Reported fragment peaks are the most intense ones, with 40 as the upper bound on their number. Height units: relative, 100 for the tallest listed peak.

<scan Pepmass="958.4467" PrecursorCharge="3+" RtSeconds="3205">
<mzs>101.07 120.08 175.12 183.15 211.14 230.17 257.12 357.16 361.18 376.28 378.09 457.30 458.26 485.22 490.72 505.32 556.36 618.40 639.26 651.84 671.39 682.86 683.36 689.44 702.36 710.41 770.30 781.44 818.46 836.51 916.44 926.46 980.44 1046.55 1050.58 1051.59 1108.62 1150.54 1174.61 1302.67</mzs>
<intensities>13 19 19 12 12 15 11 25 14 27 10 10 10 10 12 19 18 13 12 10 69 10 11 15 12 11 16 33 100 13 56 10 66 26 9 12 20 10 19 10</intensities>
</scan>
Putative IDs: {"[TMT6plex]-GVAVDFPMQQTC[Carbamidomethyl]C[Carbamidomethyl]GLPLMMM[Oxidation]GER": "65%", "[TMT6plex]-GVAVDFPMQQTC[Carbamidomethyl]C[Carbamidomethyl]GLPLMM[Oxidation]MGER": "30%"}
Marked peaks for the leading candidate: 101.07 (Q immonium), 120.08 (F immonium), 175.12 (y1), 183.15 (int(LP-CO)), 211.14 (int(LP)), 230.17 (intact tag), 257.12 (int(QQ)), 357.16 (int(PMQ)), 361.18 (y3), 378.09 (int(C[Carbamidomethyl]C[Carbamidomethyl]G)), 457.30 (b3), 485.22 (int(PMQQ)), 490.72 (y8^2), 556.36 (b4), 639.26 (y5), 671.39 (b5), 770.30 (y6), 818.46 (b6), 916.44 (y8-CH4SO), 980.44 (y8), 1046.55 (b8), 1150.54 (y10), 1174.61 (b9), 1302.67 (b10)

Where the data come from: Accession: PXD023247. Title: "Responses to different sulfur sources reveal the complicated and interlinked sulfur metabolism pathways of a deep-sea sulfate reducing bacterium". Sample species: Oceanidesulfovibrio marinus. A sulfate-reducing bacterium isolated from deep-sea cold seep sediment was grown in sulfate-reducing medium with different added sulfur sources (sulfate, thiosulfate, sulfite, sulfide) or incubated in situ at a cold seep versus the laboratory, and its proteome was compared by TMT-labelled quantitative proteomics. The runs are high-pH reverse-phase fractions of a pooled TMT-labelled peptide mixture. The sample: run type: fraction series; strain: CS1; material: cells. Digestion protease: trypsin. The instrument in this experiment was Q Exactive Plus; ions were fragmented by HCD.